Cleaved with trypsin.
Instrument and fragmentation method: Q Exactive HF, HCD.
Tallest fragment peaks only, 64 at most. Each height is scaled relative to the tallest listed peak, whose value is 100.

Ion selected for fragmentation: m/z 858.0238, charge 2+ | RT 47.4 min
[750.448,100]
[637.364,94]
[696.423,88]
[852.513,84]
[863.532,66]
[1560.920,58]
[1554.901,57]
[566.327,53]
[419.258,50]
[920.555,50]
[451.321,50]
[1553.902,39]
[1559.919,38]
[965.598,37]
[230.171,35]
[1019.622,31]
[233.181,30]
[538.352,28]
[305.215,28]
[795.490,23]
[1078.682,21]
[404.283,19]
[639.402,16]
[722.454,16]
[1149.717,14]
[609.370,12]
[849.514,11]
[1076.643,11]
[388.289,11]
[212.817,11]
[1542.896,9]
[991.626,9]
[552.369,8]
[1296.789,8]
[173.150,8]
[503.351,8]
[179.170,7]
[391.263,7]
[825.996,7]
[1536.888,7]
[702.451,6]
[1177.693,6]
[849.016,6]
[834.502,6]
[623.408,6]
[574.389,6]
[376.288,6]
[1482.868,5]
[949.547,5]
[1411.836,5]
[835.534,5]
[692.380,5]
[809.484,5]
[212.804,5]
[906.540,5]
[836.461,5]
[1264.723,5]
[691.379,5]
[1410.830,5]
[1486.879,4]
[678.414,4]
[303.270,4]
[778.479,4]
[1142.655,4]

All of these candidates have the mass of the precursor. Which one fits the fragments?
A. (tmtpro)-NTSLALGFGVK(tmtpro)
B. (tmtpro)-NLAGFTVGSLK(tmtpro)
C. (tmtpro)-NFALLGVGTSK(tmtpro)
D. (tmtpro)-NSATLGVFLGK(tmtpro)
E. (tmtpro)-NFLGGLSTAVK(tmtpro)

It is C, (tmtpro)-NFALLGVGTSK(tmtpro).

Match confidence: 99%
Annotated peaks:
  750.448 b4
  637.364 b3
  696.423 y4
  852.513 y6
  863.532 b5
  566.327 b2
  419.258 b1
  920.555 b6
  451.321 y1
  965.598 y7
  1019.622 b7
  538.352 y2
  305.215 whole tag
  795.490 y5
  1078.682 y8
  639.402 y3
  722.454 a4
  1149.717 y9
  609.370 a3
  849.514 parent-17^2
  1076.643 b8
  991.626 a7
  1296.789 y10
  391.263 a1
  1177.693 b9
  849.016 parent-18^2
  834.502 y6-18
  835.534 a5
  1264.723 b10
  678.414 y4-18